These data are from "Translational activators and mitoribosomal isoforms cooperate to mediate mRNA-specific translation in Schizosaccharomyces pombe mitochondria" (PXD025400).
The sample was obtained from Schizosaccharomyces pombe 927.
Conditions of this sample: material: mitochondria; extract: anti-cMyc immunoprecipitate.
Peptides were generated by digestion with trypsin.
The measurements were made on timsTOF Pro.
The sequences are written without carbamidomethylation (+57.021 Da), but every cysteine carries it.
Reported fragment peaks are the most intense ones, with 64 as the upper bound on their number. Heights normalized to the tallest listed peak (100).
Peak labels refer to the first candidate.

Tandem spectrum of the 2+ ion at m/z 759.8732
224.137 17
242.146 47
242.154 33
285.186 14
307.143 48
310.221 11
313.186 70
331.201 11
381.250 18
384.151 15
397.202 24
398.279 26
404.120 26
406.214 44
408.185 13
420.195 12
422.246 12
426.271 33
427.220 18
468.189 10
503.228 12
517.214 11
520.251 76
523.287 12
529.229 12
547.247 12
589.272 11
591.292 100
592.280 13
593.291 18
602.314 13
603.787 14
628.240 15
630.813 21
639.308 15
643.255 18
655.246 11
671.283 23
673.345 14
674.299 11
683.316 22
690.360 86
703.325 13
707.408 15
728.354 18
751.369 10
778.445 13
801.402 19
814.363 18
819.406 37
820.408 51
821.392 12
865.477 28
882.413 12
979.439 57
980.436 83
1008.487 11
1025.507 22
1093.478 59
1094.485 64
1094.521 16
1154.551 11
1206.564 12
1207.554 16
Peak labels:
mz,ion
307.143,y2
406.214,y3
520.251,y4
591.292,y5
690.360,y6
819.406,y7
979.439,y8
1093.478,y9
547.247,y9(2+)
1206.564,y10
603.787,y10(2+)
639.308,y11(2+)
242.146,b3
313.186,b4
426.271,b5
503.228,y4-NH3
673.345,y6-NH3
801.402,y7-H2O
224.137,b3-H2O
523.287,b6-NH3
683.316,b7-NH3
398.279,a5
751.369,precursor-NH3(2+)
1094.485,y9 M+1
Top candidate: GALALNCEVANVCK (confident)
Mods: only the fixed ones
Chemical formula: C62H107N19O21S2
Error: -0.8 ppm
Share of listed intensity explained: 55%
Source protein: Glutamyl-tRNA(Gln) amidotransferase subunit B, mitochondrial (SPAC343.13, Q9UT77)
Location: 65-78
Organism: Schizosaccharomyces pombe
Neutral mass: 1517.732 Da